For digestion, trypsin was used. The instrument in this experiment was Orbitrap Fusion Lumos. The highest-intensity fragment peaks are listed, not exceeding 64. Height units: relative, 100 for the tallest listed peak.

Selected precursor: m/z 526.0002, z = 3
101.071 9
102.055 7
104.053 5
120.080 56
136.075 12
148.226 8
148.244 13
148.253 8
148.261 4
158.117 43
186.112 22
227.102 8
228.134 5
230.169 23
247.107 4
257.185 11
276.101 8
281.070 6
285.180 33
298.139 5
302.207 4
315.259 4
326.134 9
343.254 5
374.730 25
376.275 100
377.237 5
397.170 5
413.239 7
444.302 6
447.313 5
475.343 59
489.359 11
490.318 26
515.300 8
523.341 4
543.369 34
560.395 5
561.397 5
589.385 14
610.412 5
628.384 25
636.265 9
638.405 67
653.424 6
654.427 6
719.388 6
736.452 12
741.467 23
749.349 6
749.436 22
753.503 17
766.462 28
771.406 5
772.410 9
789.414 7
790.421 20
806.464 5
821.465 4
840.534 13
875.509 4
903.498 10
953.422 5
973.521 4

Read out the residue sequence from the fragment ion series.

Precursor: m/z 526.0002; charge: 3+; neutral mass: 1574.979 Da.

Reading from the C-terminal end, the y series starts at water plus a proton (19.018):
y1 376.275: +357.257 = K(+229.16)
y2 490.318: +114.043 = N
y3 589.385: +99.067 = V
y4 736.452: +147.067 = F
Subtract the last y ion from the whole peptide (MH+): 839.53 = an unassigned stretch

b ions read from the N-terminal end; the starting point is a proton (1.007):
b? 515.300: +514.293 = a mass that would fit E + R, or V + W, after taking off the terminal +229.16
b? 628.384: +113.084 = L/I
b? 741.467: +113.083 = L/I
b? 840.534: +99.067 = V

From these steps alone: {514.293}LLVFVNK[+229.1629]. L stands for leucine or isoleucine, which have the same mass.

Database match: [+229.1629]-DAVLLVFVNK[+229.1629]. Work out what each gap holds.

514.293 = [+229.1629]-DAV (calculated 514.295)
Total: 1574.980 Da calculated, 1574.979 Da from the precursor.

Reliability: 0.99
Peak annotations: 376.275 is y(1), 120.080 is imm. F, 490.318 is y(2), 628.384 is b(4), 741.467 is b(5), 230.169 is whole tag, 589.385 is y(3), 840.534 is b(6), 736.452 is y(4), 515.300 is b(3)